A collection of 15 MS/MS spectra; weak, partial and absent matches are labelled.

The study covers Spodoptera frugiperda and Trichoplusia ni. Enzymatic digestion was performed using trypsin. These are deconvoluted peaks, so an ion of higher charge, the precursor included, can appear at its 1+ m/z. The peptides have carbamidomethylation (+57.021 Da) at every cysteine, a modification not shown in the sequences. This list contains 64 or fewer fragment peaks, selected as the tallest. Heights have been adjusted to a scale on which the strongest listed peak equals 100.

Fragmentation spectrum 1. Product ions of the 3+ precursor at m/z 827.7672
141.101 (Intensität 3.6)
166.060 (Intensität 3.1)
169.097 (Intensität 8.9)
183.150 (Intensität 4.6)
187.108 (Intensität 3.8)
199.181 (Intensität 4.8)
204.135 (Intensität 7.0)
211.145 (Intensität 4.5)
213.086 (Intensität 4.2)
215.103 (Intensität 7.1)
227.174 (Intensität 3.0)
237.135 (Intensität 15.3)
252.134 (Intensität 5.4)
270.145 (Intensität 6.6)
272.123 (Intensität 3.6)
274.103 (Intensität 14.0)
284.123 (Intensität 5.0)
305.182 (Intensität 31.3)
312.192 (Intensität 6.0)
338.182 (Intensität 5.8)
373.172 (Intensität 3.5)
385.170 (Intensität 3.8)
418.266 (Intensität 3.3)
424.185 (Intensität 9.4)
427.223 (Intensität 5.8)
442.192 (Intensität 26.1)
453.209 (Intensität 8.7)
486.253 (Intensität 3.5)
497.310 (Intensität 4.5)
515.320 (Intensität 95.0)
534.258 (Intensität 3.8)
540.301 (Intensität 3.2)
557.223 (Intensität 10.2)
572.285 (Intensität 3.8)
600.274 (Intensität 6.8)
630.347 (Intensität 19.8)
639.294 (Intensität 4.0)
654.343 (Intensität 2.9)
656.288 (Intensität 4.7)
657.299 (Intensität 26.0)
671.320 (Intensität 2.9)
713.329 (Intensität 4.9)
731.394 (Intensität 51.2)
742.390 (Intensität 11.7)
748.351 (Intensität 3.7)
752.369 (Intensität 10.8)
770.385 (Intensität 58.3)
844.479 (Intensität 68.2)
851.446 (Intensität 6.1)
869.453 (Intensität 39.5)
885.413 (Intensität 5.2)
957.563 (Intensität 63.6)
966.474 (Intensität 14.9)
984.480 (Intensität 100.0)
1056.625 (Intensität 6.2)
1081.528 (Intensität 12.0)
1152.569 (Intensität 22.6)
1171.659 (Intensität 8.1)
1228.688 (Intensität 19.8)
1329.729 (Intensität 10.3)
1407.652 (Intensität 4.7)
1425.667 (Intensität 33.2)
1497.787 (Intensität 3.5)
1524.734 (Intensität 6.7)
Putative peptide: VHTDFGIVDPATGDVIITDPITGK, very high
Molecular formula: C111H177N27O37
Theoretical neutral mass: 2480.2799 Da
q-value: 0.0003
Residues the ladder does not order: V1-H2, G23-K24
Annotated peaks: 984.480 (b9), 515.320 (y5), 844.479 (y8), 957.563 (y9), 770.385 (b7), 731.394 (y7), 869.453 (b8), 1425.667 (b14), 305.182 (y3), 442.192 (internal PATGD), 657.299 (b6), 1152.569 (b11), 630.347 (y6), 1228.688 (y12), 237.135 (b2), 966.474 (b9-H2O), 274.103 (internal TGD), 1081.528 (b10), 742.390 (a7), 752.369 (b7-H2O), 1329.729 (y13), 169.097 (internal PA), 453.209 (b4), 1171.659 (y11), 215.103 (internal VD), 204.135 (y2), 600.274 (b5), 1524.734 (b15), 270.145 (internal PAT), 1056.625 (y10), 851.446 (b8-H2O), 312.192 (internal PIT), 338.182 (b3), 427.223 (internal ITDP), 252.134 (internal PAT-H2O), 284.123 (internal DPA), 199.181 (internal II-CO), 1407.652 (b14-H2O), 183.150 (internal PI-CO), 211.145 (internal PI), 497.310 (y5-H2O), 213.086 (internal DP), 639.294 (b6-H2O), 572.285 (a5), 187.108 (y2-NH3), 385.170 (internal DPAT), 141.101 (internal PA-CO), 272.123 (internal GDV), 373.172 (internal TGDV), 418.266 (y4), 227.174 (internal II)

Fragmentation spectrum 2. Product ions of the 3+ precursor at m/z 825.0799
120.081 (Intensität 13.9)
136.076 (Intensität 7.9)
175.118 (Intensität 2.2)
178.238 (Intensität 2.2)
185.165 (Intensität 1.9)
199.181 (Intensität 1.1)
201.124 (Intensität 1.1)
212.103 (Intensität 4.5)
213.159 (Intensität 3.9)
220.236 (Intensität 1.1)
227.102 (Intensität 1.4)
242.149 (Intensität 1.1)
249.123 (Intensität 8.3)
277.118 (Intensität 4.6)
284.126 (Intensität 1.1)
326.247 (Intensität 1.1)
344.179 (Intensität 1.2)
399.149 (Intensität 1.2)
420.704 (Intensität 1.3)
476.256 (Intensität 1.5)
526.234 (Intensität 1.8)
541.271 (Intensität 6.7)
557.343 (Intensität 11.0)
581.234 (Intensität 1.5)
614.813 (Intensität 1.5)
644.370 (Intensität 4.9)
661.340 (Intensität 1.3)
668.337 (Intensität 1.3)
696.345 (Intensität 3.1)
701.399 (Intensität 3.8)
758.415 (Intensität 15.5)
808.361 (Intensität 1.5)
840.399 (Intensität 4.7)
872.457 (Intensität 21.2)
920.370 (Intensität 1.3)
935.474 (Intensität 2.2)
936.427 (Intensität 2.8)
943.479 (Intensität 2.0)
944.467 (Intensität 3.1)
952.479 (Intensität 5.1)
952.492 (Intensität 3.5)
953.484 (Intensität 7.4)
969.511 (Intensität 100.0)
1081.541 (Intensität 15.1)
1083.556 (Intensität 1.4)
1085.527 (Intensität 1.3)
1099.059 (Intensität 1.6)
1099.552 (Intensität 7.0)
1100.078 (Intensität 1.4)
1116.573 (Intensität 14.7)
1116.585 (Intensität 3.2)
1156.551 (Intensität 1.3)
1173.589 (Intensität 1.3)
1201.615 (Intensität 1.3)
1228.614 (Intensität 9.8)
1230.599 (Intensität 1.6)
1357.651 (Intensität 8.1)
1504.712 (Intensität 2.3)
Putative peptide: FEPGYAHGLGSLQFPNGGSPVVSR, high
Molecular formula: C112H165N31O33
Theoretical neutral mass: 2472.2186 Da
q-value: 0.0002
Residues the ladder does not order: F1-E2, P3-Q13, P20-S23
Annotated peaks: 969.511 (y10), 872.457 (y9), 758.415 (y8), 120.081 (F immonium), 557.343 (y5), 249.123 (a2), 1357.651 (b13), 136.076 (Y immonium), 1099.552 (y11-NH3), 952.479 (y10-NH3), 644.370 (y6), 277.118 (b2), 212.103 (internal PN), 701.399 (y7), 1116.585 (y11), 1504.712 (b14), 175.118 (y1), 1099.059 (y22^2+), 476.256 (y10-H2O^2+), 227.102 (internal EP), 201.124 (internal SL), 242.149 (internal LQ), 284.126 (internal EPG)

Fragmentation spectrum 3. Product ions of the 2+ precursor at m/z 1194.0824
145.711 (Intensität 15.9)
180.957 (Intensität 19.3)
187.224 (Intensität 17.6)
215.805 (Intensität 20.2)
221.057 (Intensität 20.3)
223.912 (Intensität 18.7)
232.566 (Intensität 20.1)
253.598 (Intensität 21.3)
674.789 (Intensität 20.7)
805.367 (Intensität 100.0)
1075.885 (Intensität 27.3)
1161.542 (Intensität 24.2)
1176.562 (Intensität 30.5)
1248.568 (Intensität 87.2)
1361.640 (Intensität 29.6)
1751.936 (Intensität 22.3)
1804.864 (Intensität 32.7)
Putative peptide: GPSEVINTDIISNEIGQGDSDVK, low
Annotated peaks: 805.367 (y8), 1248.568 (y12), 1804.864 (y17), 1361.640 (y13), 1161.542 (y11)

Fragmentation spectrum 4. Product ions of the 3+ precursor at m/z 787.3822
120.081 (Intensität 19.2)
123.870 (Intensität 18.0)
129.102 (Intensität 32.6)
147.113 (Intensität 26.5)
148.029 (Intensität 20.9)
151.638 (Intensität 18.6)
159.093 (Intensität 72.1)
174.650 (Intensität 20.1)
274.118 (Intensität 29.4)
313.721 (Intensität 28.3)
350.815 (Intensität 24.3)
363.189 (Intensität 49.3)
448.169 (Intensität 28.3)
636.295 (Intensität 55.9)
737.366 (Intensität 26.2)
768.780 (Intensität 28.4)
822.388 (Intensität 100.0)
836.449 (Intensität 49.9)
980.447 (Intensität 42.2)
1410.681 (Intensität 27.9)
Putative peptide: KPPNNWVSTLDQSAWSWSEK, high
Molecular formula: C107H154N28O33
Theoretical neutral mass: 2359.1233 Da
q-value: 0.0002
Residues the ladder does not order: K1-W6, S8-Q12, S13-A14, S16-W17, S18-E19
Annotated peaks: 822.388 (y6), 159.093 (W immonium), 636.295 (y5), 836.449 (b7), 363.189 (y3), 980.447 (y8), 129.102 (y1-H2O), 274.118 (internal WS), 147.113 (y1), 737.366 (b6)

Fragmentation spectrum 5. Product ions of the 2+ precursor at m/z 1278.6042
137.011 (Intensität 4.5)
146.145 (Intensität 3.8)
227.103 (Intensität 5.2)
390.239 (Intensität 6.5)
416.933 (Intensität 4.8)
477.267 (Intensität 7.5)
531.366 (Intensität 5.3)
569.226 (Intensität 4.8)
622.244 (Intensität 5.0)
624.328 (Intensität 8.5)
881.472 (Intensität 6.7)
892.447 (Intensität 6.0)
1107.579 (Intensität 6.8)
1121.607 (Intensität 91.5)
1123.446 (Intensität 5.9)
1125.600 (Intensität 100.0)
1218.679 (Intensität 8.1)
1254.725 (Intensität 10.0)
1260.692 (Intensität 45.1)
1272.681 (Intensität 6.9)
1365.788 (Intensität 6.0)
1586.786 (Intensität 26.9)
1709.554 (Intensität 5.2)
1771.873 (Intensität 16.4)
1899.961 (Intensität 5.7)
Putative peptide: QGSSPEAGANAGDAAFPFGSLFSGVSK, high
Molecular formula: C112H166N30O39
Theoretical neutral mass: 2555.1928 Da
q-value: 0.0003
Residues the ladder does not order: Q1-A7, G8-A9, N10-A11, G12-A15, P17-F18, G19-L21, G24-K27
Annotated peaks: 1125.600 (y11), 1586.786 (y16), 1771.873 (y18), 624.328 (y6), 477.267 (y5), 1272.681 (y12), 1107.579 (y11-H2O), 881.472 (y9), 390.239 (y4), 1899.961 (y20), 227.103 (internal PE), 569.226 (b6-NH3)

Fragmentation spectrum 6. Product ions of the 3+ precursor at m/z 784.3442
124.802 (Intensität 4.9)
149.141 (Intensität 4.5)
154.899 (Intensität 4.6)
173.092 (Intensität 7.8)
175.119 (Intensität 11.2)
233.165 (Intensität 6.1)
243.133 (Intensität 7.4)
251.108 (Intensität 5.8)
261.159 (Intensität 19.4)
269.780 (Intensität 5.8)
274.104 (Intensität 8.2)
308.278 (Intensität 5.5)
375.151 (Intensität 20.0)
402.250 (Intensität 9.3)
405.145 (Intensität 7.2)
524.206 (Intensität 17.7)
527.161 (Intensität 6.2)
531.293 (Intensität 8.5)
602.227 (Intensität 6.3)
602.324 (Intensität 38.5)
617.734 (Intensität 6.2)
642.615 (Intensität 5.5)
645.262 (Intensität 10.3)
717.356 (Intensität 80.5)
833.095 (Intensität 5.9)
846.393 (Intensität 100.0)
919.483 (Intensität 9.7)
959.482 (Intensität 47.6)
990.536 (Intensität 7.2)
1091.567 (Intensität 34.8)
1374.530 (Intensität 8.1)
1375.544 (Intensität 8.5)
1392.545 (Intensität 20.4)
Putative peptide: TNEYHWNSSDSALEDAEVQR, high
Molecular formula: C98H143N29O39
Theoretical neutral mass: 2350.0098 Da
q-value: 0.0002
Residues the ladder does not order: T1-H5, W6-D10, S11-A12, V18-Q19
Annotated peaks: 846.393 (y7), 717.356 (y6), 959.482 (y8), 602.324 (y5), 1392.545 (b12), 175.119 (y1), 645.262 (b5), 402.250 (y3), 531.293 (y4), 1375.544 (b12-H2O M+1), 274.104 (internal DSA), 1374.530 (b12-H2O), 243.133 (internal LE), 617.734 (b10^2+)

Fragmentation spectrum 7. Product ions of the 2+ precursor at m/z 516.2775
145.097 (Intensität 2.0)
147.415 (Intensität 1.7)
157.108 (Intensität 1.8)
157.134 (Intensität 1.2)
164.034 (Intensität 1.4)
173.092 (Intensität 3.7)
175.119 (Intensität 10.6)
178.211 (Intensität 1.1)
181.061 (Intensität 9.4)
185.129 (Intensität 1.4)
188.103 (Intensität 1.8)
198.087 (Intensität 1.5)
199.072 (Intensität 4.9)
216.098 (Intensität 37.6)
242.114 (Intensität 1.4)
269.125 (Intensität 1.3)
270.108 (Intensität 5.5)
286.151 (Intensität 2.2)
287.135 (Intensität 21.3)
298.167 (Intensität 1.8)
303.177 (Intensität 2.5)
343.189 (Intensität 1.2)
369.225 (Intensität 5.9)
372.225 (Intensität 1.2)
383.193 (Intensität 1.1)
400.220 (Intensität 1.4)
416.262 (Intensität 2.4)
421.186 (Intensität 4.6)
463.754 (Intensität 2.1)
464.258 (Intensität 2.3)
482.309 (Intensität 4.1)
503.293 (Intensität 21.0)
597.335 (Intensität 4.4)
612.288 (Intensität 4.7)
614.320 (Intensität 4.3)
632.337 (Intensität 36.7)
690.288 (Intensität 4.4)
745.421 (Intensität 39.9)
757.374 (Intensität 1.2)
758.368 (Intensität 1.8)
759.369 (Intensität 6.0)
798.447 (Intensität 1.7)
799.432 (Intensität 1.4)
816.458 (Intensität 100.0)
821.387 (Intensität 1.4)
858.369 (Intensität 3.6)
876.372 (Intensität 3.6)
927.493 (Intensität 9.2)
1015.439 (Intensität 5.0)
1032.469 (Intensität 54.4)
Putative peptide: SQALESLQR, very high
Molecular formula: C42H74N14O16
Theoretical neutral mass: 1030.5407 Da
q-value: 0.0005
Residues the ladder does not order: S1-Q2
Annotated peaks: 816.458 (y7), 745.421 (y6), 216.098 (b2), 632.337 (y5), 287.135 (b3), 503.293 (y4), 175.119 (y1), 927.493 (y8-NH3), 270.108 (b3-NH3), 199.072 (b2-NH3), 614.320 (y5-H2O), 303.177 (y2), 416.262 (y3), 464.258 (y8-H2O^2+ M+1), 286.151 (y2-NH3), 463.754 (y8-H2O^2+), 188.103 (a2), 157.108 (y1-H2O), 798.447 (y7-H2O), 198.087 (b2-H2O), 799.432 (y7-NH3), 185.129 (internal AL), 400.220 (b4), 269.125 (b3-H2O), 372.225 (a4), 157.134 (internal AL-CO), 383.193 (b4-NH3)

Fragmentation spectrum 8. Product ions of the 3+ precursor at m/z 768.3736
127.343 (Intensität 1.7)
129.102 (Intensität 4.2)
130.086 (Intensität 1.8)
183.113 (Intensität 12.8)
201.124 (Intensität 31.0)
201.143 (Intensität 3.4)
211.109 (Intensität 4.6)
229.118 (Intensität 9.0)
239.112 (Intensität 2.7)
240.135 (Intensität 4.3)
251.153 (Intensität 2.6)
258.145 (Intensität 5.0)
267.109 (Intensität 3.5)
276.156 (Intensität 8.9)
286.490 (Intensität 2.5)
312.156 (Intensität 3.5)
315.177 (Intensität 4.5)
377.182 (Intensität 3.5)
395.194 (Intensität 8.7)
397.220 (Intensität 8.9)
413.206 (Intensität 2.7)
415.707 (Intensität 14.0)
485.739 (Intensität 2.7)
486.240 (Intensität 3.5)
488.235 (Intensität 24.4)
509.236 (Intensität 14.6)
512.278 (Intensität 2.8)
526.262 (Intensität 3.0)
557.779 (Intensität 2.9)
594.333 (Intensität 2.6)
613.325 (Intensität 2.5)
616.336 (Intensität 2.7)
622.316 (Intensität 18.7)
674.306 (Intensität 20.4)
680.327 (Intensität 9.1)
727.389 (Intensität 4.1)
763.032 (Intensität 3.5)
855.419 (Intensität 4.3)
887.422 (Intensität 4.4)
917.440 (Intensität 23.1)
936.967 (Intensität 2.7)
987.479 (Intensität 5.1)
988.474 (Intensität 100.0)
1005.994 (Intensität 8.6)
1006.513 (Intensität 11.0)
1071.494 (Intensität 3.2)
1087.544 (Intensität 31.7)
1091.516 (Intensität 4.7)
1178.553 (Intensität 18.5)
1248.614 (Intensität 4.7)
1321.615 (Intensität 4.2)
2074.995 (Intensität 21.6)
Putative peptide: EVTTVTTHIDSDIM[Oxidation]QKPDEK, high
Molecular formula: C96H159N25O38S
Theoretical neutral mass: 2302.0999 Da
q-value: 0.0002
Residues the ladder does not order: T6-I9, D10-Q15, P17-D18, E19-K20
Annotated peaks: 1087.544 (y19^2+), 201.124 (a2), 488.235 (y4), 2074.995 (y18), 229.118 (b2), 276.156 (y2), 987.479 (y17^2+), 258.145 (y2-H2O), 211.109 (b2-H2O), 887.422 (y15^2+), 855.419 (y15-CH4SO^2+), 1321.615 (y11), 129.102 (y1-H2O), 312.156 (b3-H2O), 512.278 (b5-H2O), 413.206 (b4-H2O), 616.336 (y5), 936.967 (y16^2+), 613.325 (b6-H2O), 130.086 (y1-NH3)

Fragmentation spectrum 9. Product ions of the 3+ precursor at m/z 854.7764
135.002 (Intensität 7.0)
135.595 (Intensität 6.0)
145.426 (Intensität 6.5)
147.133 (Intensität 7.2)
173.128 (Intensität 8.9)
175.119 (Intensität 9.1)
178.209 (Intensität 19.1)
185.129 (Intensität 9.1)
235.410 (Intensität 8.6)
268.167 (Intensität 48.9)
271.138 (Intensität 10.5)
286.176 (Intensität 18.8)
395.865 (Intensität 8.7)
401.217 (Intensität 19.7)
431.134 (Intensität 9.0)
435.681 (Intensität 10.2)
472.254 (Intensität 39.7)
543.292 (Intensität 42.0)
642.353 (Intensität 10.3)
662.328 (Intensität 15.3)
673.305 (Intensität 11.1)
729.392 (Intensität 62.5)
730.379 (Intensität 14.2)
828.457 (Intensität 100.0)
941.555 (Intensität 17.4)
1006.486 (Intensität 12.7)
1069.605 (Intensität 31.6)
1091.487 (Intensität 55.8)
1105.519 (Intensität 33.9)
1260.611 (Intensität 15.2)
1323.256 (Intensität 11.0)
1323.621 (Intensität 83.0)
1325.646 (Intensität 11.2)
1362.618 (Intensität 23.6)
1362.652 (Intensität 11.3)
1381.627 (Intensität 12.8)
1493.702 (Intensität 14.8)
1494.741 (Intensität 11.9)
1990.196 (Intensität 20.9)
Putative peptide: AGNYLRDDTVSSTLQIVSVAAPER, high
Molecular formula: C109H180N32O39
Theoretical neutral mass: 2561.3085 Da
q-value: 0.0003
Residues the ladder does not order: A1-V10, S11-L14, P22-E23
Annotated peaks: 828.457 (y8), 729.392 (y7), 268.167 (internal VSV-H2O), 543.292 (y5), 472.254 (y4), 1105.519 (b10), 1069.605 (y10), 1362.618 (b13-H2O), 401.217 (y3), 286.176 (internal VSV), 941.555 (y9), 1493.702 (b14), 642.353 (y6), 175.119 (y1)

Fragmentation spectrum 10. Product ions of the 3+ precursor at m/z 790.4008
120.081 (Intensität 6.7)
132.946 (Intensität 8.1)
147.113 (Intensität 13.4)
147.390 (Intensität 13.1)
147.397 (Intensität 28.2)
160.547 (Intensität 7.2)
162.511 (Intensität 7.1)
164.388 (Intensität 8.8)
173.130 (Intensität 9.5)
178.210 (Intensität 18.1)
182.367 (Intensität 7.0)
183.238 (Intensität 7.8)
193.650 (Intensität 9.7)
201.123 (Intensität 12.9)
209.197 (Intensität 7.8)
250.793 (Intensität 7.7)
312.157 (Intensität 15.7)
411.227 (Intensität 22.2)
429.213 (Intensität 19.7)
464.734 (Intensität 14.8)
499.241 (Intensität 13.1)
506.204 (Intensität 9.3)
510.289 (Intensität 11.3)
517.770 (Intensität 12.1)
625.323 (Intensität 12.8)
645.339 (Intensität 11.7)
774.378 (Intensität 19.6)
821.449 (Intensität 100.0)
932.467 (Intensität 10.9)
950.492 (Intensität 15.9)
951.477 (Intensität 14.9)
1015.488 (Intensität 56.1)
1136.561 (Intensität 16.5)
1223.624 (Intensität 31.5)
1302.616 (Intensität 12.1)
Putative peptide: HPDPVVETASLSSVEPVDVTYK, high
Molecular formula: C105H165N25O37
Theoretical neutral mass: 2368.1798 Da
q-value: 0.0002
Residues the ladder does not order: H1-V6, T8-L11, S12-V14, P16-V17, T20-Y21
Annotated peaks: 821.449 (y7), 1015.488 (b10-H2O), 1223.624 (y11), 411.227 (y3), 429.213 (b8-H2O^2+), 774.378 (b7), 950.492 (y8), 312.157 (internal DPV), 464.734 (b9-H2O^2+), 147.113 (y1), 201.123 (internal SL), 625.323 (y5), 645.339 (b6), 510.289 (y4), 932.467 (y8-H2O), 173.130 (internal SL-CO)

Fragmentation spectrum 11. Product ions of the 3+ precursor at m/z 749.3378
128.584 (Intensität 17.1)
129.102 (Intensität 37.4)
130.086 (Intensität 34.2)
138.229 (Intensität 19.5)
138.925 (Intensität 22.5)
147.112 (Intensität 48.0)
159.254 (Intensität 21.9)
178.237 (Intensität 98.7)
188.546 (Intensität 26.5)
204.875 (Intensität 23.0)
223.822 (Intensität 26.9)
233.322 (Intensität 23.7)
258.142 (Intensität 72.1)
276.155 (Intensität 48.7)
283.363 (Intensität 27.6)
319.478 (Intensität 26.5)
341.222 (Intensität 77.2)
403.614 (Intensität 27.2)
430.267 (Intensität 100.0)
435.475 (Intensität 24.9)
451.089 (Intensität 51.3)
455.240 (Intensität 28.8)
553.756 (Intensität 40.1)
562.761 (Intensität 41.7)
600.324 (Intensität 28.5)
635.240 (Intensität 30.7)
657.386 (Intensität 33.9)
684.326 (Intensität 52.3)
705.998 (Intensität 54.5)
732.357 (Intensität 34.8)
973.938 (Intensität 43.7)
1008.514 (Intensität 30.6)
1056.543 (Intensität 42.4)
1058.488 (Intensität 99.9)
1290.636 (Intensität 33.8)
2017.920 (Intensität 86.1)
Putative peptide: MPADDAM[Oxidation]AHAYFHDLNPSVK, high
Molecular formula: C98H144N26O31S2
Theoretical neutral mass: 2244.9932 Da
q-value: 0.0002
Residues the ladder does not order: M1-P2, D4-H9, A10-Y11, H13-D14, L15-N16, P17-V19
Annotated peaks: 430.267 (y4), 2017.920 (y18), 147.112 (y1), 973.938 (y17^2+), 1056.543 (y9), 129.102 (y1-H2O), 130.086 (y1-NH3), 657.386 (y6), 1290.636 (y11), 455.240 (y8^2+)

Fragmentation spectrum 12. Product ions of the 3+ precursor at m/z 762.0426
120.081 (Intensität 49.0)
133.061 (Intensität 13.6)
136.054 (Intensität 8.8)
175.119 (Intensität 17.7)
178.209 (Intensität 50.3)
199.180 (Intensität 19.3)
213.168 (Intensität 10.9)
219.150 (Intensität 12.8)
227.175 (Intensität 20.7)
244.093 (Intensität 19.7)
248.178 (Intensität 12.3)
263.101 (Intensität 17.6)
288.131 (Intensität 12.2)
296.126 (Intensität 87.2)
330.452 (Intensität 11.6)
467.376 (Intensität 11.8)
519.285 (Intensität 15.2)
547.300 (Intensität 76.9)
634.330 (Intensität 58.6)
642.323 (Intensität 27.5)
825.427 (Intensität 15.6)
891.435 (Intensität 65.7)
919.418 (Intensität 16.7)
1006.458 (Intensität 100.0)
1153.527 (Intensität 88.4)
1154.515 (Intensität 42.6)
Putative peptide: LLEYDIDAVVFDEQSPFQR, high
Molecular formula: C104H154N24O34
Theoretical neutral mass: 2283.1059 Da
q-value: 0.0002
Residues the ladder does not order: E3-Y4, D5-V10, E13-Q14, P16-Q18
Annotated peaks: 1006.458 (y8), 1153.527 (y9), 547.300 (y4), 891.435 (y7), 634.330 (y5), 120.081 (F immonium), 227.175 (b2), 199.180 (a2), 175.119 (y1), 263.101 (internal FD), 519.285 (b4)

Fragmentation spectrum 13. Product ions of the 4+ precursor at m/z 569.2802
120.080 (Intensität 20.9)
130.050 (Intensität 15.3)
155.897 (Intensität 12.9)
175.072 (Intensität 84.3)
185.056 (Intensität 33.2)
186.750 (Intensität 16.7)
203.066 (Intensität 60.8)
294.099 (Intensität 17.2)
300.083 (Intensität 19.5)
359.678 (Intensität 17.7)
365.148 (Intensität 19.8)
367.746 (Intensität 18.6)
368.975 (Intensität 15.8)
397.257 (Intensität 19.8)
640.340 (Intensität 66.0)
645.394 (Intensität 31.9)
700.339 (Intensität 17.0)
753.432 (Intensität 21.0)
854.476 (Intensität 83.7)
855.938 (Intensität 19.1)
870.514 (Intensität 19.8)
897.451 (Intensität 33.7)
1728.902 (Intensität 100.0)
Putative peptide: DSDDLFDRLNTQTLNEHLK, high
Molecular formula: C96H152N28O36
Theoretical neutral mass: 2273.0924 Da
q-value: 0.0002
Residues the ladder does not order: D1-S2, D3-L5, F6-Q12, N15-E16, H17-K19
Annotated peaks: 1728.902 (y14), 175.072 (a2), 854.476 (y7), 640.340 (y5), 203.066 (b2), 185.056 (b2-H2O), 753.432 (y6), 120.080 (F immonium), 397.257 (y3), 300.083 (b3-H2O), 855.938 (y14-H2O^2+)

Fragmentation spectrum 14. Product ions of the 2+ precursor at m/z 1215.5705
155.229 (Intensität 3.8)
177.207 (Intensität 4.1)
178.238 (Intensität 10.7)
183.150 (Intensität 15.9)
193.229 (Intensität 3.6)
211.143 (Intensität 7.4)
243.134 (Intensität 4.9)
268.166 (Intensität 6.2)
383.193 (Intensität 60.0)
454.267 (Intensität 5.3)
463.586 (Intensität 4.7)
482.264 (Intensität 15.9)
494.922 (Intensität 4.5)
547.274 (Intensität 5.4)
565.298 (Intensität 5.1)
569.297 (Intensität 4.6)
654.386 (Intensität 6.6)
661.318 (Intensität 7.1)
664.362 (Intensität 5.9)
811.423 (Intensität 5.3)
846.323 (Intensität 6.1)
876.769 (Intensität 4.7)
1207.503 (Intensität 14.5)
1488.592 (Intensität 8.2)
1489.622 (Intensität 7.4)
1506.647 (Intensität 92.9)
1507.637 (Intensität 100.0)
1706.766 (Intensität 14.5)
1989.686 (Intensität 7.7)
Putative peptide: IEPIGDVSLPMASSQEDNAAEEK, high
Molecular formula: C101H164N26O41S
Theoretical neutral mass: 2429.1268 Da
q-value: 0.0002
Residues the ladder does not order: I1-E2, P3-V7, P10-A12, S13-D17, A19-K23
Annotated peaks: 1506.647 (y14), 383.193 (internal PIGD), 482.264 (internal PIGDV), 1706.766 (y16), 1207.503 (y11), 1489.622 (y14-NH3), 661.318 (y6), 268.166 (internal PIG), 547.274 (y5), 811.423 (b8), 243.134 (b2), 569.297 (internal PIGDVS)

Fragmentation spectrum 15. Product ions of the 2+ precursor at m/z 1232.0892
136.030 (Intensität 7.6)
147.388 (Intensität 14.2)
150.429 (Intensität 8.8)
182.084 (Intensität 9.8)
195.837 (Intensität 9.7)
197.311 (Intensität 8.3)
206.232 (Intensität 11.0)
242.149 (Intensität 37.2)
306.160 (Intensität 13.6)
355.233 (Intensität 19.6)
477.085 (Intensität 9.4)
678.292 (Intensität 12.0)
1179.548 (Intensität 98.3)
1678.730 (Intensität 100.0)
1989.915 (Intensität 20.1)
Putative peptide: LQLIDTTPTGEDPYQLGEADMR, high
Molecular formula: C105H167N27O39S
Theoretical neutral mass: 2462.1635 Da
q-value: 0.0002
Residues the ladder does not order: L1-Q2, I4-T7, P8-D12, P13-L16, G17-D20, M21-R22
Annotated peaks: 1678.730 (y15), 1179.548 (y10), 242.149 (b2), 355.233 (b3), 306.160 (y2), 678.292 (y6)